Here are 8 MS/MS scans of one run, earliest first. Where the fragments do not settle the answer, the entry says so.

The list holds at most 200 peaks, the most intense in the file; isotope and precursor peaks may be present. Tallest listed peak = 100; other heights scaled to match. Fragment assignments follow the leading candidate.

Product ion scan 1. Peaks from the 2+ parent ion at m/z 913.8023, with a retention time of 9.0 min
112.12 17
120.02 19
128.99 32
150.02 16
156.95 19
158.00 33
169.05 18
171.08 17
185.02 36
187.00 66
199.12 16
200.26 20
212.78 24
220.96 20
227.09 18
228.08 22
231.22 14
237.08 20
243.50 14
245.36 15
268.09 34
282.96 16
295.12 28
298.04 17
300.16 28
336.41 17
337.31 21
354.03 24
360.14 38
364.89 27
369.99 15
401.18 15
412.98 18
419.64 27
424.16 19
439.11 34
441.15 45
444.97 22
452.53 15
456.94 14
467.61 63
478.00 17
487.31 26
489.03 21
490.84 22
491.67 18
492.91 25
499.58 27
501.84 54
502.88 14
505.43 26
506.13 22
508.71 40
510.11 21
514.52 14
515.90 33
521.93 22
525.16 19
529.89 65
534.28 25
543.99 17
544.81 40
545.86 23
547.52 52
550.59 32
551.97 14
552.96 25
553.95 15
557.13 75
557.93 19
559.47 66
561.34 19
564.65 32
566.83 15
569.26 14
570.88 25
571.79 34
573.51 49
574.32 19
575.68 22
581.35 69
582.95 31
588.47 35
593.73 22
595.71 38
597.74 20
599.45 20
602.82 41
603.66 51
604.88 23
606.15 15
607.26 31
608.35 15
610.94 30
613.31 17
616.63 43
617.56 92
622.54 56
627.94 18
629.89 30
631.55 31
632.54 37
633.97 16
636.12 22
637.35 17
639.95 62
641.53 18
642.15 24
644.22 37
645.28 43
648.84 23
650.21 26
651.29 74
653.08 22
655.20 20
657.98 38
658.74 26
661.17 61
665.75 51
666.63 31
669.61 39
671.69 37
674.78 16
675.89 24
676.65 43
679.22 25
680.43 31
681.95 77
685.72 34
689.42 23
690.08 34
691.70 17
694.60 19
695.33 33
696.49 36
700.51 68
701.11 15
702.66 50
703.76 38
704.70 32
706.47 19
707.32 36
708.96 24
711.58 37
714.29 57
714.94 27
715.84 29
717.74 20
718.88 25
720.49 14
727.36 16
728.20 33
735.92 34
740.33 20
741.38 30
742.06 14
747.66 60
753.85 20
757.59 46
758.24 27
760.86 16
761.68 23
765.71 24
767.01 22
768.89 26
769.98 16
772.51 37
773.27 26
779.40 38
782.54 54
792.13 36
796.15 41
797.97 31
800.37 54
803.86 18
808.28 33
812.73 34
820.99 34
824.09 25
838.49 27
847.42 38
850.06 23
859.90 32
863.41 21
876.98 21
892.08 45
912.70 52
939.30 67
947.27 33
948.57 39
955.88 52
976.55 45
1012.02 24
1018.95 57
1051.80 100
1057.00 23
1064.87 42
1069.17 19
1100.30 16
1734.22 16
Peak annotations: none made
Top hit: no reliable match

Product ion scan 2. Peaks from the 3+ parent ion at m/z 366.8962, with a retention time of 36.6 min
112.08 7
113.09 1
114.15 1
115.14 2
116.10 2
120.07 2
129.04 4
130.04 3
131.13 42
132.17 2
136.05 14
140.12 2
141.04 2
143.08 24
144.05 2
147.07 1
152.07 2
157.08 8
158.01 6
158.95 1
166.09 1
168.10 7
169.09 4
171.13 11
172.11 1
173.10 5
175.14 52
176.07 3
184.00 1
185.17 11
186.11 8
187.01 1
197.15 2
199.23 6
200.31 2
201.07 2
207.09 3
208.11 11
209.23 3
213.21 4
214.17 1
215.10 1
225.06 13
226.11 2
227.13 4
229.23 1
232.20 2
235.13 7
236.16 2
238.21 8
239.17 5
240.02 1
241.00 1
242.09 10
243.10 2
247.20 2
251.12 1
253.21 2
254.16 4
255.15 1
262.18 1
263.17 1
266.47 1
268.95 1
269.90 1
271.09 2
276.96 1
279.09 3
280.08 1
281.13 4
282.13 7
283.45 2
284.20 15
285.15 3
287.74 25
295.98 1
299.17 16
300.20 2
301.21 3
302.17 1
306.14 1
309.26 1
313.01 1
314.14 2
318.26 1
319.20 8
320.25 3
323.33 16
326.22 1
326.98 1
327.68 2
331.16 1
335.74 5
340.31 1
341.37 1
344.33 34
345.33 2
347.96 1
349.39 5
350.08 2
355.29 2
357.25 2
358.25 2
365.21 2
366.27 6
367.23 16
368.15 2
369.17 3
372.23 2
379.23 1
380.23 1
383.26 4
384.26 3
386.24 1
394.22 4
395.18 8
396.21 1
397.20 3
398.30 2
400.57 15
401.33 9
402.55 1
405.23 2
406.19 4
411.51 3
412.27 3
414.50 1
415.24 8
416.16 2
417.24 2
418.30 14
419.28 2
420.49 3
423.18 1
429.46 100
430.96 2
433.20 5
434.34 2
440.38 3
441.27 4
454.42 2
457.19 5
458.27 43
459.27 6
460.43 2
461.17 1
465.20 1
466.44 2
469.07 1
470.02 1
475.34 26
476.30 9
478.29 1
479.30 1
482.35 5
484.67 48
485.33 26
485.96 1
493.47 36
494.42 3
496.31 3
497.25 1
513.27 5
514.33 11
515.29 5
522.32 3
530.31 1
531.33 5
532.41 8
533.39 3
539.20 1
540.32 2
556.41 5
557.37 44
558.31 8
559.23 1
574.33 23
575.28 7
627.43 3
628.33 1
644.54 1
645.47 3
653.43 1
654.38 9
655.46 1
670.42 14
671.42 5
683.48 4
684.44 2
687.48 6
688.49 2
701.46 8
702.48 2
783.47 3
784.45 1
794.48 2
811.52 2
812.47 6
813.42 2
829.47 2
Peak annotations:
| m/z | ion |
|---|---|
| 157.08 | y1-H2O |
| 175.14 | y1 |
| 225.06 | b2-NH3 |
| 242.09 | b2 |
| 287.74 | y5^2 |
| 299.17 | b3 |
| 344.33 | y6^2 |
| 412.27 | b4 |
| 418.30 | y3 |
| 419.28 | y3 M+1 |
| 429.46 | y8^2 |
| 458.27 | y4-NH3 |
| 459.27 | y4-NH3 M+1 |
| 475.34 | y4 |
| 476.30 | y4 M+1 |
| 493.47 | y9^2 |
| 557.37 | y5-NH3 |
| 558.31 | y5-NH3 M+1 |
| 574.33 | y5 |
| 575.28 | y5 M+1 |
| 670.42 | y6-NH3 |
| 671.42 | y6-NH3 M+1 |
| 687.48 | y6 |
| 688.49 | y6 M+1 |
Top hit: LQGLIVGSRR (0.99)
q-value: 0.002
Protein match: NAD(P)-dependent alcohol dehydrogenase (N4G62_01440, A0ABU5LL96)
Stretches of unproven order: S8-R9

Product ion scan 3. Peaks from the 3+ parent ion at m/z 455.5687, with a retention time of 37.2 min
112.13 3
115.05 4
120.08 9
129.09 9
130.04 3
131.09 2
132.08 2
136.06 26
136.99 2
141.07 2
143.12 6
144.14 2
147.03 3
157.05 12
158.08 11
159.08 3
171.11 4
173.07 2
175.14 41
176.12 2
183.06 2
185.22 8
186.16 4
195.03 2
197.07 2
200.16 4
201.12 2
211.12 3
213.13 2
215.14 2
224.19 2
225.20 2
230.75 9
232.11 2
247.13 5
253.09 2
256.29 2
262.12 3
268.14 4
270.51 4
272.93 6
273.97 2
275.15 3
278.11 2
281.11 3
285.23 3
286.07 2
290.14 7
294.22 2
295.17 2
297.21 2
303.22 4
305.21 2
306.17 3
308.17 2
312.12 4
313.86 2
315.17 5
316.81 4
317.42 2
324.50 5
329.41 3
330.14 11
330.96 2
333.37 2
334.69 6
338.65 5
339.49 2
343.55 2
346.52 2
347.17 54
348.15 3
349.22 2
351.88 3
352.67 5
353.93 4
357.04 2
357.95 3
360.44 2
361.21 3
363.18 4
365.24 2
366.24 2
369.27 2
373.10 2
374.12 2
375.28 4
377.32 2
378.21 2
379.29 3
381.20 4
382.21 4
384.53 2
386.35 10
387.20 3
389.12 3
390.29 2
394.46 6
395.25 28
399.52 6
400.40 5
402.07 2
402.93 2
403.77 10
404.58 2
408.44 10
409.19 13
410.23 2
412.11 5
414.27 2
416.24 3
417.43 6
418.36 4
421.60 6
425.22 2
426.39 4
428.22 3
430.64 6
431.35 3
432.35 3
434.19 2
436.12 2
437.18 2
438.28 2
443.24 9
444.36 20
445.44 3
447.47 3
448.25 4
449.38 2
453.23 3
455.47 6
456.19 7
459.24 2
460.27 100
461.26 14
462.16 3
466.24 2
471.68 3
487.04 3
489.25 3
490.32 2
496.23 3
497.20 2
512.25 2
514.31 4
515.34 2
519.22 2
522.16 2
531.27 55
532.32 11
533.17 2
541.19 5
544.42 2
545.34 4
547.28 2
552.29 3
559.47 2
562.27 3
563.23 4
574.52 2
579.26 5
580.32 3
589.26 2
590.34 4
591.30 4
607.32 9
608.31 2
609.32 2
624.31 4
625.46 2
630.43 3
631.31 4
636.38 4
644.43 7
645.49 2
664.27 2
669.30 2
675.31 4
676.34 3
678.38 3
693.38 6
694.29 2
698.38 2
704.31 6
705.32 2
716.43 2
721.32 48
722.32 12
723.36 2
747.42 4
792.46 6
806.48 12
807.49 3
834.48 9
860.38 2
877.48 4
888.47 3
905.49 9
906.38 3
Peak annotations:
| m/z | ion |
|---|---|
| 136.06 | imm Y |
| 157.05 | y1-H2O |
| 175.14 | y1 |
| 230.75 | y4^2 |
| 290.14 | y2 |
| 315.17 | b3 |
| 330.14 | y3-NH3 |
| 347.17 | y3 |
| 409.19 | b7-NH3^2 or b7-H2O^2 |
| 443.24 | y4-NH3 |
| 444.36 | b8-H2O^2 or b4 |
| 460.27 | y4 |
| 531.27 | y5 |
| 532.32 | y5 M+1 |
| 607.32 | b5 |
| 608.31 | b5 M+1 |
| 644.43 | y6 |
| 645.49 | y6 M+1 |
| 721.32 | b6 |
| 722.32 | b6 M+1 |
| 834.48 | b7 |
| 905.49 | b8 |
| 906.38 | b8 M+1 |
Top hit: GTREYNLALGDR (0.99)
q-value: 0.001
Stretches of unproven order: G1-R3, E4-Y5

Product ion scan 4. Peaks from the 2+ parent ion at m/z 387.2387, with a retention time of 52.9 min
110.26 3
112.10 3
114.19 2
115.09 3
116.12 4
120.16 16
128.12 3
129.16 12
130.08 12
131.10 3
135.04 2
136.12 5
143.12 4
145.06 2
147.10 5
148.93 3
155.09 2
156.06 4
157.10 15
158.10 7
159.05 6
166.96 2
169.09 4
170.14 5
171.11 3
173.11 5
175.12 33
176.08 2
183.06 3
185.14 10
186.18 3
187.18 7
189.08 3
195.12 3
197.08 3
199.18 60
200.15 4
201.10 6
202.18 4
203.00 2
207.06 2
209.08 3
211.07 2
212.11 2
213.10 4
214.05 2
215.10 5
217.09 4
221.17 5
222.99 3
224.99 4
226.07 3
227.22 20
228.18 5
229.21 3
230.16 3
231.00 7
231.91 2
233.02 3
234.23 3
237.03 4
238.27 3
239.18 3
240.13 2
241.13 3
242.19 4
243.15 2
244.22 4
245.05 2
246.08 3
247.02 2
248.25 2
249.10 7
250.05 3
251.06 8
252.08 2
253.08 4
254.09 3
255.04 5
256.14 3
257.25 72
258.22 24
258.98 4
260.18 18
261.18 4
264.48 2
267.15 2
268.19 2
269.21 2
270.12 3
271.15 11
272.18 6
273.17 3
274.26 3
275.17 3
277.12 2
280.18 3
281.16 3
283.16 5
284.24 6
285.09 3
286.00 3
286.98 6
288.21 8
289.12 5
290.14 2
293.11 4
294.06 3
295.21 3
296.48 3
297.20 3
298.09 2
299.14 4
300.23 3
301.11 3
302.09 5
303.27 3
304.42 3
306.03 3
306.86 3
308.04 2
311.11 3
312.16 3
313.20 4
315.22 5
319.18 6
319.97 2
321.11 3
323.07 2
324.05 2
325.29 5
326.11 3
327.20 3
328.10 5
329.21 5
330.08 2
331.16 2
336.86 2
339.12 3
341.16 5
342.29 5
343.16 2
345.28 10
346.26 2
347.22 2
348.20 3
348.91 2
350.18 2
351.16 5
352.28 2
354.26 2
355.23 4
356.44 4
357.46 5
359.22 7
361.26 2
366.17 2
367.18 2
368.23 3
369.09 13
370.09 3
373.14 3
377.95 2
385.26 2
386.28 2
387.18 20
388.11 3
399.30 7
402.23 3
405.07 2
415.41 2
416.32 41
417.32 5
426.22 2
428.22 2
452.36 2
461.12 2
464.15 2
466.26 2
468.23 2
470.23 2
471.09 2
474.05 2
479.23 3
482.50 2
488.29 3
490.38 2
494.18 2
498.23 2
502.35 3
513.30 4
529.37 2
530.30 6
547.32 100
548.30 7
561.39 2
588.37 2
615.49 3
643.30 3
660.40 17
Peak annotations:
| m/z | ion |
|---|---|
| 157.10 | y1-H2O |
| 175.12 | y1 |
| 199.18 | a2 |
| 227.22 | b2 |
| 271.15 | y2-NH3 |
| 288.21 | y2 |
| 359.22 | y3 |
| 416.32 | y4 |
| 417.32 | y4 M+1 |
| 547.32 | y5 |
| 548.30 | y5 M+1 |
| 660.40 | y6 |
Top hit: LLMGALR (0.98)
Stretches of unproven order: none

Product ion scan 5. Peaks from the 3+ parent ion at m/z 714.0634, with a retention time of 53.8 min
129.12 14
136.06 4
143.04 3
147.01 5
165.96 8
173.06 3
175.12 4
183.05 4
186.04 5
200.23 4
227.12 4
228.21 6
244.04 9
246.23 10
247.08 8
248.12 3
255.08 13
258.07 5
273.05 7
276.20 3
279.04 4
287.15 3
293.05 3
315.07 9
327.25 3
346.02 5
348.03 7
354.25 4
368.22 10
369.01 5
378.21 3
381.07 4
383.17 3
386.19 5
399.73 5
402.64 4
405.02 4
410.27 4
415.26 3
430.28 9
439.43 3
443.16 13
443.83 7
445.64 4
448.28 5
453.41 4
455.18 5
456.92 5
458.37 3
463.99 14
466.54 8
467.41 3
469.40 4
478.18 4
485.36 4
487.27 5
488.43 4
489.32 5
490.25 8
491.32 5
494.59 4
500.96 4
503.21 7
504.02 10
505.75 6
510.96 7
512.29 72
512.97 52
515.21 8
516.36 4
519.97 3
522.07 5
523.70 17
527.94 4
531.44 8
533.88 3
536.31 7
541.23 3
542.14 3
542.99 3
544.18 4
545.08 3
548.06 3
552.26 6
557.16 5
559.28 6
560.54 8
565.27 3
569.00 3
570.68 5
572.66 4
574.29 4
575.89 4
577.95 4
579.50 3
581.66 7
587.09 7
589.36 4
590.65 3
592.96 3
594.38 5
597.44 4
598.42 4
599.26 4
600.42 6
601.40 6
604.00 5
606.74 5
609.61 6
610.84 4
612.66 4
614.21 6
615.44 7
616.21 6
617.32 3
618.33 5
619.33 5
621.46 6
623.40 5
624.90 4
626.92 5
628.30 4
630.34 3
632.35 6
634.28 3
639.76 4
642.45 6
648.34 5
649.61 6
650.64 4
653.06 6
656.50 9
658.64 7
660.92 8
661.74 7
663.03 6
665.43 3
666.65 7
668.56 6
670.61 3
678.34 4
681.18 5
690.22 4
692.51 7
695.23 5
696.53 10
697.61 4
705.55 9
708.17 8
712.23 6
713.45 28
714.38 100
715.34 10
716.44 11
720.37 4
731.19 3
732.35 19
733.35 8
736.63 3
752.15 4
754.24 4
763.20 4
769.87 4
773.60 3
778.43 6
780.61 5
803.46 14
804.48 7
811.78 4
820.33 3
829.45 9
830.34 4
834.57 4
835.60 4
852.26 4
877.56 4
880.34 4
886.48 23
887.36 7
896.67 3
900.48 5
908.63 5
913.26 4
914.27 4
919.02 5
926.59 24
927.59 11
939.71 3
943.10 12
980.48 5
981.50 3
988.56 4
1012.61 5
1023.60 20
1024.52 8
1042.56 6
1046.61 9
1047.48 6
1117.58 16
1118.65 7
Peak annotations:
| m/z | ion |
|---|---|
| 129.12 | y1-H2O |
| 136.06 | imm Y |
| 228.21 | y2-H2O |
| 246.23 | y2 |
| 327.25 | b3 |
| 430.28 | y4 |
| 463.99 | y9^2 |
| 466.54 | b8^2 |
| 490.25 | b4 |
| 512.29 | y10^2 |
| 615.44 | y6 |
| 619.33 | b5 |
| 656.50 | b12^2 |
| 708.17 | precursor-H2O^3 |
| 716.44 | y7 |
| 732.35 | b6 |
| 733.35 | b6 M+1 |
| 803.46 | b7 |
| 804.48 | b7 M+1 |
| 829.45 | y8 |
| 830.34 | y8 M+1 |
| 926.59 | y9 |
| 927.59 | y9 M+1 |
| 1023.60 | y10 |
| 1024.52 | y10 M+1 |
| 1046.61 | b9 |
| 1047.48 | b9 M+1 |
| 1117.58 | b10 |
| 1118.65 | b10 M+1 |
Top hit: GIRYEIAQDAPPLTGKPSVK (0.99)
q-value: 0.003
Protein match: Glycosyltransferase family 4 protein (N4G62_08280, A0ABU5LQ17)
Stretches of unproven order: G1-R3, G15-K16, P17-S18, V19-K20

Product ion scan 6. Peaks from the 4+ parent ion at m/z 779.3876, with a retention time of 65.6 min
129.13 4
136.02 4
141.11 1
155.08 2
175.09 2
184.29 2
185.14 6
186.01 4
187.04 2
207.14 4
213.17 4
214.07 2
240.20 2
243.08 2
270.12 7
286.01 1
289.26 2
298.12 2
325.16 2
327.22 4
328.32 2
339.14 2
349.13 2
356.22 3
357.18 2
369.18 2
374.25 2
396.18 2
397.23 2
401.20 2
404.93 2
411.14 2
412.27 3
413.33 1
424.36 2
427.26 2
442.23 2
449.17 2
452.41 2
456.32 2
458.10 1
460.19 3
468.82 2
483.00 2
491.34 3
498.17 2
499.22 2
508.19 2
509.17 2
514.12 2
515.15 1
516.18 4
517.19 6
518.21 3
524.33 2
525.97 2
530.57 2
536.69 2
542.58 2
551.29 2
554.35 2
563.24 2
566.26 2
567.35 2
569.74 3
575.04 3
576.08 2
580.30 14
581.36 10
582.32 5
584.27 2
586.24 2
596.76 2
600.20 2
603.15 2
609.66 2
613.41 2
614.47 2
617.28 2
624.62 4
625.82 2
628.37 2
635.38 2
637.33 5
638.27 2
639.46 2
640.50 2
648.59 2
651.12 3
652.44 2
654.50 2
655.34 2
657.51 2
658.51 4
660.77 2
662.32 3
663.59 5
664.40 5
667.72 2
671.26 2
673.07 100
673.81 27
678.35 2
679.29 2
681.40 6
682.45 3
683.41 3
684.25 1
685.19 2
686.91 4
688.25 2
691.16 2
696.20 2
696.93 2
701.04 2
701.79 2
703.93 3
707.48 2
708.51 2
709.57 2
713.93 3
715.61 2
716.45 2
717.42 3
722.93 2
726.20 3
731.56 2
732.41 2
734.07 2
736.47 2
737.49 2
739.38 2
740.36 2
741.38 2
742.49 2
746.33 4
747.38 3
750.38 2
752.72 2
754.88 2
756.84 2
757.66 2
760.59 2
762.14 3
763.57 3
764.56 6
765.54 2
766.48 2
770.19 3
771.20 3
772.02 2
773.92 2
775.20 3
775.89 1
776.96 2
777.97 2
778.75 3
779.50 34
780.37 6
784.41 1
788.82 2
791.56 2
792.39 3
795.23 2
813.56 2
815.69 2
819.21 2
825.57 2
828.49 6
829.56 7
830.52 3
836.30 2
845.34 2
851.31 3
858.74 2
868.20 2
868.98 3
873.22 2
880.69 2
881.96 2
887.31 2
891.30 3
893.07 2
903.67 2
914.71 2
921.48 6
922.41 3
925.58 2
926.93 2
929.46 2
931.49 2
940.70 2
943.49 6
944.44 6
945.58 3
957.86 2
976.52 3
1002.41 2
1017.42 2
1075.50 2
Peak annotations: none made
Top hit: no peptide assigned

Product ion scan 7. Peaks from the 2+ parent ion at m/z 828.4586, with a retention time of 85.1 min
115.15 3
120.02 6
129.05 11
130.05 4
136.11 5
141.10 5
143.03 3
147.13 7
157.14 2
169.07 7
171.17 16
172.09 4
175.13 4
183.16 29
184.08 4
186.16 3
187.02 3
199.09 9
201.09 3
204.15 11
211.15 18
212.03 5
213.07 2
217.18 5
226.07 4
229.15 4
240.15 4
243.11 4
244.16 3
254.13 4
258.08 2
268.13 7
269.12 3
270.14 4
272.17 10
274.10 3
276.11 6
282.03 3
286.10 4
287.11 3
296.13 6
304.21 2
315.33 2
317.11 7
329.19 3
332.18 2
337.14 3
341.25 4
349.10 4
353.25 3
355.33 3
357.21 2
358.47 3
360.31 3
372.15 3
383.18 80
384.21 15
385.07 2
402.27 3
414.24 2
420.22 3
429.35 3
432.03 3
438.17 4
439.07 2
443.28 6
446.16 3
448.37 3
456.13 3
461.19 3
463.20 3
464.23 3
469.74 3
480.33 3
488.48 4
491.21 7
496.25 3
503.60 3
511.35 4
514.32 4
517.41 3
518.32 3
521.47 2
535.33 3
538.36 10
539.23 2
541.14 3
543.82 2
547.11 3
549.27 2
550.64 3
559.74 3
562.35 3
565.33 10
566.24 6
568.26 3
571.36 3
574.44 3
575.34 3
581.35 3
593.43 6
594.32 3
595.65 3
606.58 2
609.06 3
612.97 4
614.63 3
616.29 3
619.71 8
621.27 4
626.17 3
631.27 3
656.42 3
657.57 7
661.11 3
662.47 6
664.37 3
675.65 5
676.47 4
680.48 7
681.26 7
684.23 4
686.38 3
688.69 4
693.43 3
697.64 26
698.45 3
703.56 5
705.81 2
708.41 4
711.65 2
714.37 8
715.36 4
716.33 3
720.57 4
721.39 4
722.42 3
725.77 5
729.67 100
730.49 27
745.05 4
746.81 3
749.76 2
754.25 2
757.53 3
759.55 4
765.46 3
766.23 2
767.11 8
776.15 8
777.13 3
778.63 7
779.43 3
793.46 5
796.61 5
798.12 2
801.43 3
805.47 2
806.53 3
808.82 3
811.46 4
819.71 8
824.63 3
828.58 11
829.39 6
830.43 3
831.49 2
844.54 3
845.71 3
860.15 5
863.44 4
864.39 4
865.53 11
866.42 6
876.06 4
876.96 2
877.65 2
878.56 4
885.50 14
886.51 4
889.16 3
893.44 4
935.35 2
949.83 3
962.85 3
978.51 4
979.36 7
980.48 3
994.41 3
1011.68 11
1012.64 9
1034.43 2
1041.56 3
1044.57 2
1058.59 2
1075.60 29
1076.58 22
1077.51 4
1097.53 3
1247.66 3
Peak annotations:
| m/z | ion |
|---|---|
| 129.05 | y1-H2O |
| 147.13 | y1 |
| 171.17 | a2 |
| 199.09 | b2 |
| 204.15 | y2 |
| 464.23 | y4 |
| 538.36 | y10^2 |
| 565.33 | y5 |
| 581.35 | b6 |
| 664.37 | y6 |
| 729.67 | y14^2 |
| 819.71 | precursor-H2O^2 |
| 865.53 | y8 |
| 866.42 | y8 M+1 |
| 878.56 | b9 |
| 978.51 | y9 |
| 1075.60 | y10 |
| 1076.58 | y10 M+1 |
| 1247.66 | y12 |
Top hit: VVPLGDPLSNVTM[+15.9949]IGK (0.95)
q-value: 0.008
Protein match: 6-phosphogluconolactonase (pgl, A0ABU5LP17)
Stretches of unproven order: P3-L4, G5-D6, M13-I14

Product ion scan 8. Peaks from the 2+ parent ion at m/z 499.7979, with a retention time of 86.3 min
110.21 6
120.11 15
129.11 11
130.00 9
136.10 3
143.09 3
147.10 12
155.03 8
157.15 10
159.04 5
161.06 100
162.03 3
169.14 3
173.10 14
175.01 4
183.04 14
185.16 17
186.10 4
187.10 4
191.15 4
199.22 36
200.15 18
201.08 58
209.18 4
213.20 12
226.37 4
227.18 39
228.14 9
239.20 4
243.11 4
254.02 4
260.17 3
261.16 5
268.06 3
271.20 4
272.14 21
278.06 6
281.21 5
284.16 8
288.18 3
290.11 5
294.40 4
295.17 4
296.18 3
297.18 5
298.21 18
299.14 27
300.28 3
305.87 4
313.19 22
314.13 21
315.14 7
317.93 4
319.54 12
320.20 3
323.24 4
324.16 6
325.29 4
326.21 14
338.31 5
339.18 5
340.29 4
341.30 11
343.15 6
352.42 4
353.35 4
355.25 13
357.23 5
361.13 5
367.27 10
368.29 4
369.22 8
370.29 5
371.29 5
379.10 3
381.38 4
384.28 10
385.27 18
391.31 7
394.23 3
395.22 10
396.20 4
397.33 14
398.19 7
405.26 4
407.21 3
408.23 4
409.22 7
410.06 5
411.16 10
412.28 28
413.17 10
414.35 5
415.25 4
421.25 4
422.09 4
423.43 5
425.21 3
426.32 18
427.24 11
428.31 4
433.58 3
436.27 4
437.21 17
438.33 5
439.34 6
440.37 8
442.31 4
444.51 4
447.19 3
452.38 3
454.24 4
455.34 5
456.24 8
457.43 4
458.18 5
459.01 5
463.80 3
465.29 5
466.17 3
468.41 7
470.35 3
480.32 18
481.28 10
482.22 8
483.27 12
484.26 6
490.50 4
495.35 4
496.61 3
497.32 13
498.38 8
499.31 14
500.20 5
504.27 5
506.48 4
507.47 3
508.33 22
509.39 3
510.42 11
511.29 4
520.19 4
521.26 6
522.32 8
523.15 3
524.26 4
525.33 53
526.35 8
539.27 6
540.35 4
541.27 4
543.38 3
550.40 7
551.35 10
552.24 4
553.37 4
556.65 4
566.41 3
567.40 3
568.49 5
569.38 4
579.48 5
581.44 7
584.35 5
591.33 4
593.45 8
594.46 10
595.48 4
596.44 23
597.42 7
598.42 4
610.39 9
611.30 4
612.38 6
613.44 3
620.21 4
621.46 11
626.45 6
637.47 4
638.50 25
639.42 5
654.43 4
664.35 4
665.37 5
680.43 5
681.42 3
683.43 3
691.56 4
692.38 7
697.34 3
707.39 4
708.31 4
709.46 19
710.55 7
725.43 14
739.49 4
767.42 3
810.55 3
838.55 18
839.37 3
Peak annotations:
| m/z | ion |
|---|---|
| 161.06 | y2 |
| 199.22 | a2 |
| 209.18 | b2-H2O |
| 227.18 | b2 |
| 272.14 | y3-H2O |
| 290.11 | y3 |
| 298.21 | b3 |
| 361.13 | y4 |
| 408.23 | b4-H2O |
| 409.22 | b4-NH3 |
| 426.32 | b4 |
| 508.33 | b5-NH3 |
| 509.39 | b5-NH3 M+1 |
| 525.33 | b5 |
| 526.35 | b5 M+1 |
| 638.50 | b6 |
| 639.42 | b6 M+1 |
| 709.46 | b7 |
| 710.55 | b7 M+1 |
| 838.55 | b8 |
| 839.37 | b8 M+1 |
Top hit: LLAQVLAEAA (0.98)
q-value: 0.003
Protein match: Hydrogen peroxide-inducible genes activator (N4G62_00535, A0ABU5LL86)
Stretches of unproven order: none

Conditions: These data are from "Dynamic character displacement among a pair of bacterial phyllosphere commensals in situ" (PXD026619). Species in the dataset: Rhizobium sp. Leaf68 and Sphingomonas sp. Leaf257. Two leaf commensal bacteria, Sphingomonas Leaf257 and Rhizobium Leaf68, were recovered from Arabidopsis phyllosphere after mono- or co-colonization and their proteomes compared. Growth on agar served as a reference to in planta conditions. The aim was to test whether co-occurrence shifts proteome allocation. Peptides were generated by digestion with trypsin. Spectra were recorded on Orbitrap Fusion using HCD fragmentation. Expect fragment mass errors of up to 0.5 m/z.